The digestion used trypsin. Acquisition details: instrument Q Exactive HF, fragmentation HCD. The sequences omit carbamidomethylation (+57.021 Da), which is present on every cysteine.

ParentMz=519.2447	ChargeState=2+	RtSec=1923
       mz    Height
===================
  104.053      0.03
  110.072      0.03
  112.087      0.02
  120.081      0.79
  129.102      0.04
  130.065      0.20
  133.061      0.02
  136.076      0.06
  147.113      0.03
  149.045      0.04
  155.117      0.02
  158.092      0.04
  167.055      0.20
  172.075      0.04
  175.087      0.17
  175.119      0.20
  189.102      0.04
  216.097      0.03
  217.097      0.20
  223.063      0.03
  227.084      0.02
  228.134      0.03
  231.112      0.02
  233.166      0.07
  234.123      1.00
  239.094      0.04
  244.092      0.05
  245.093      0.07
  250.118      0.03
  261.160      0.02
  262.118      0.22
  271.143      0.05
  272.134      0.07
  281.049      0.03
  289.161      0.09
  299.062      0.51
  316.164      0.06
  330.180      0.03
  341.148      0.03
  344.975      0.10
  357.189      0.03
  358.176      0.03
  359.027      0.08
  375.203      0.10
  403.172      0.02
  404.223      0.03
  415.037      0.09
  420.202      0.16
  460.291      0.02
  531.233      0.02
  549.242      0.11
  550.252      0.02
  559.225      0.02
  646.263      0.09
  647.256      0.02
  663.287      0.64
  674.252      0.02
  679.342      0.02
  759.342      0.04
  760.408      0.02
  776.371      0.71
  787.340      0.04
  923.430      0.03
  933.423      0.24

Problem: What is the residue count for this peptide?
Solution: It has 8 residues.

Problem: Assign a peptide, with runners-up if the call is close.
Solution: {"NFLNEMNR": 0.99}

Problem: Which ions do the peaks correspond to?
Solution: a2 = 234.123, F immonium = 120.081, y6 = 776.371, y5 = 663.287, b2 = 262.118, y1 = 175.119, y3 = 420.202, y4 = 549.242, b3 = 375.203, y5-NH3 = 646.263, y2 = 289.161, y2-NH3 = 272.134, b2-NH3 = 245.093, int. FL-CO = 233.166, int. NE = 244.092, y6-NH3 = 759.342, y1-NH3 = 158.092, int. LN = 228.134, b3-NH3 = 358.176, M immonium = 104.053, int. NE-CO = 216.097, b3-H2O = 357.189, int. FL = 261.160, R-NH3 immonium = 112.087, y4-H2O = 531.233, y3-NH3 = 403.172

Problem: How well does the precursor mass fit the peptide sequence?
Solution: Calc. m/z 519.2453, error -1.1 ppm.

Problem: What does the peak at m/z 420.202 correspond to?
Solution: m/z 420.202 is due to y3, that is, the last 3 residues (MNR), charge 1+.

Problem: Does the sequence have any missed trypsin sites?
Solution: No.

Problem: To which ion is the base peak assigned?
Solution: The peak at m/z 234.123 comes from a2, that is, the first 2 residues (NF), charge 1+, minus CO.